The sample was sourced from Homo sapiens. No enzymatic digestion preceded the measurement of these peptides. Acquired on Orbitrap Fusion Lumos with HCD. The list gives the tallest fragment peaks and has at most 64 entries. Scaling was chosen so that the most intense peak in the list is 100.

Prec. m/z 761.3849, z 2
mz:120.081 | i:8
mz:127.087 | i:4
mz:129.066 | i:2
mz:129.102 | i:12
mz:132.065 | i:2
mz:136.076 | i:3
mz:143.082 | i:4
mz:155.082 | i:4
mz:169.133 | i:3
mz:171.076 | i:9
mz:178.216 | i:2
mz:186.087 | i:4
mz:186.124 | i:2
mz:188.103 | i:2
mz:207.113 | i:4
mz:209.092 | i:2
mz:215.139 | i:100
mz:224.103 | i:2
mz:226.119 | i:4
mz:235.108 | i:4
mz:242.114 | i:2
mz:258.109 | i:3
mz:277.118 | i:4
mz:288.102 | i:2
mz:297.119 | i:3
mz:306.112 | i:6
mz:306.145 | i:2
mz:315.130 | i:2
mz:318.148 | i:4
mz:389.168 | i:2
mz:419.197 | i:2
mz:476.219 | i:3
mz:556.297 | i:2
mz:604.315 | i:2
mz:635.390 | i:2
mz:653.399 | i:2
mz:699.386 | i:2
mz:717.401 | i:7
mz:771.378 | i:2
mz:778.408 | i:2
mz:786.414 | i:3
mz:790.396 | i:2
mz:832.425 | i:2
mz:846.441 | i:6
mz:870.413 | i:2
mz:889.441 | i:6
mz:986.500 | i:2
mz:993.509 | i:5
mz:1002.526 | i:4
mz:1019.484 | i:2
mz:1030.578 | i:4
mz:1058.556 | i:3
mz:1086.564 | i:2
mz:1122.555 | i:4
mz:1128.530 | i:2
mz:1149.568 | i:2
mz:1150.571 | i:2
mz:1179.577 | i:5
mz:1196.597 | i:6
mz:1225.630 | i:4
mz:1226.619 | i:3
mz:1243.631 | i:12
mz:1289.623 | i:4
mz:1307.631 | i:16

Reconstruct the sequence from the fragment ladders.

A precursor at m/z 761.3849 with charge 2+ means a neutral mass of 1520.755 Da.

b ladder, starting at 1.007 for a proton, read from the N-terminus:
b? 306.112: +305.105 = residues left unassigned
b? 419.197: +113.085 = L/I
b? 476.219: +57.022 = G
b? 604.315: +128.096 = K
b? 717.401: +113.086 = L/I
b? 846.441: +129.040 = E
b? 993.509: +147.068 = F
b? 1122.555: +129.046 = E
b? 1179.577: +57.022 = G
b? 1307.631: +128.054 = Q
Whole peptide (MH+, less water) minus the last b ion: 196.12 = a gap (could be P + V, in either order)

What the steps support is [gap 305.105]LGKLEFEGQ[gap 196.12]; they leave the rest open. I and L are not distinguished.

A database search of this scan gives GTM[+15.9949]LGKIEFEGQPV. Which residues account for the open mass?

GTM[+15.9949] accounts for the 305.105 gap (calc. 305.105).
PV accounts for the 196.12 gap (calc. 196.121).
Its calculated mass is 1520.754 Da, and the precursor gives 1520.755.

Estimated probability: 99%
Assignments: 215.14 [y2] | 306.11 [b3] | 419.20 [b4] | 476.22 [b5] | 604.32 [b6] | 717.40 [b7] | 846.44 [b8] | 993.51 [b9] | 1122.56 [b10] | 1179.58 [b11] | 1307.63 [b12] | 242.11 [b3-CH4SO] | 288.10 [b3-H2O] | 653.40 [b7-CH4SO] | 699.39 [b7-H2O] | 1058.56 [b10-CH4SO] | 1243.63 [b12-CH4SO] | 1289.62 [b12-H2O] | 186.09 [GQ internal] | 186.12 [GK internal] | 226.12 [QP internal] | 277.12 [EF internal] | 297.12 [EGQ-H2O internal] | 315.13 [EGQ internal] | 318.15 [M[+15.9949]LG internal] | 120.08 [immonium F]